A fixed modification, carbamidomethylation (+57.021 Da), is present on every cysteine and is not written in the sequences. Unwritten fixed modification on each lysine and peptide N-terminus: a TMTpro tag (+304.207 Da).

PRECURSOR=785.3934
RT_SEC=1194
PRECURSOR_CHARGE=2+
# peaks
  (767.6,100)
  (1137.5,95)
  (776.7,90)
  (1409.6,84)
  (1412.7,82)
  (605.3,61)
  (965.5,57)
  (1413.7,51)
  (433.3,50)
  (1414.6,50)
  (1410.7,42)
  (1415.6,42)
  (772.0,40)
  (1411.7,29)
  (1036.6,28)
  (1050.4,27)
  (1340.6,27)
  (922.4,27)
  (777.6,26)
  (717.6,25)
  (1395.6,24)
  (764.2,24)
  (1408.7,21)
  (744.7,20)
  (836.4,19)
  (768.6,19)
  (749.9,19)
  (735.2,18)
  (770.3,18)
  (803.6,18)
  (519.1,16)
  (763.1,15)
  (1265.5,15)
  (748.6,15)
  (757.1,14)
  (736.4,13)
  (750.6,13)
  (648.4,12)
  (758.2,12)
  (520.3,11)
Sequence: QSQSTEASASNR
Conf.: 0.99
Elemental formula: C55[13C]7H105N19[15N]2O26
Theoretical neutral mass: 1568.7715 Da
Precursor error: +0.5 ppm
Intensity explained: 38%
Precursor neutral mass: 1568.772 Da
Identified fragments: y6 at 605.3; y9 at 922.4; y10 at 1050.4; y11 at 1137.5; b1 at 433.3; b2 at 520.3; b3 at 648.4; b4 at 735.2; b5 at 836.4; b6 at 965.5; b7 at 1036.6; b11 at 1395.6; prec-H2O^2+ at 776.7

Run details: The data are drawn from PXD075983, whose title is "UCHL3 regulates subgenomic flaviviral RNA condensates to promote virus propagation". Organism: Homo sapiens. Experimental condition: strain: HEK293; material: streptavidin pulldown of cell lysate; extract: biotinylated proteins (BASU proximity labelling, streptavidin enrichment); mixed conditions: ZIKV sfRNA-BoxB or control RNA motif, Zika virus or mock infection. For digestion, trypsin was used. MS2 spectra: CID, acquired on Q Exactive HF. Fragment m/z values are accurate only to about 0.5.